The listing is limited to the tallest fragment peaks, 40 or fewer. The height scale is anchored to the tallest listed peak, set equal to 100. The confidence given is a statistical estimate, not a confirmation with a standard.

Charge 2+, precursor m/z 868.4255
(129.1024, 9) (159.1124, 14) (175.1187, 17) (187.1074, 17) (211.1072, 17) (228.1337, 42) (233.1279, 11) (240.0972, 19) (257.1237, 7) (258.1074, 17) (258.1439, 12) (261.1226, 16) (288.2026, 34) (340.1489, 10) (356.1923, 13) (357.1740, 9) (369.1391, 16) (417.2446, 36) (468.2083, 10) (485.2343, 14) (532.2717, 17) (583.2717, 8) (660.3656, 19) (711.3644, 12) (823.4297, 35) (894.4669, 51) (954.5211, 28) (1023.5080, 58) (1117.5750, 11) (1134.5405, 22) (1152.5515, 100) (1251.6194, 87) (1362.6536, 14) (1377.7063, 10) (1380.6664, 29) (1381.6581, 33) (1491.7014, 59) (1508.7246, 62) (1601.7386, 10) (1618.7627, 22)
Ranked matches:
1. VQQEVEEAYKDELR [99%]
Chemical formula: C74H118N20O28
Theoretical neutral mass: 1734.8424 Da
Error: -3.5 ppm
Explained intensity: 82%
Cleavages seen: 12 of 13
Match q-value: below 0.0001
Protein: Alpha-1,4 glucan phosphorylase (A0A3Q0KNL7)
Location: 779-792
Taxon: Schistosoma mansoni
Observed mass: 1734.836 Da
Residues the ladder does not order: V1-Q2
Fragment ions: 175.1187 y1+, 288.2026 y2+, 417.2446 y3+, 532.2717 y4+, 660.3656 y5+, 823.4297 y6+, 894.4669 y7+, 1023.5080 y8+, 1152.5515 y9+, 1251.6194 y10+, 1380.6664 y11+, 1508.7246 y12+, 228.1337 b2+, 356.1923 b3+, 485.2343 b4+, 1134.5405 y9-H2O+, 1362.6536 y11-H2O+, 1491.7014 y12-NH3+, 1618.7627 y13-H2O+, 211.1072 b2-NH3+, 468.2083 b4-NH3+, 240.0972 int QE-H2O, 257.1237 int QQ, 258.1074 int QE, 357.1740 int QEV, 1381.6581 y11+ isotope

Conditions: Source organism: Schistosoma mansoni. Cleavage enzyme: trypsin.